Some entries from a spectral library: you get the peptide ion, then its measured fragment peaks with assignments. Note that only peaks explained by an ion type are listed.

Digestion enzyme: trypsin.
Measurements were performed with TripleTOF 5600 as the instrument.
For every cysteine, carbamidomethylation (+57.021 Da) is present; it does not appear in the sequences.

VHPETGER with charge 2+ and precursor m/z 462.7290
m/z 110.07 intensité 0.14 H immonium
m/z 175.12 intensité 0.05 y1
m/z 209.14 intensité 0.12 a2
m/z 227.10 intensité 0.08 int. PE
m/z 237.13 intensité 0.48 b2
m/z 361.18 intensité 0.05 y3
m/z 413.19 intensité 0.10 y7++
m/z 445.21 intensité 0.07 b4-H2O
m/z 574.24 intensité 0.05 y5-NH3
m/z 670.31 intensité 0.22 y6-H2O
m/z 688.33 intensité 1.00 y6
Assignment confidence: 0.99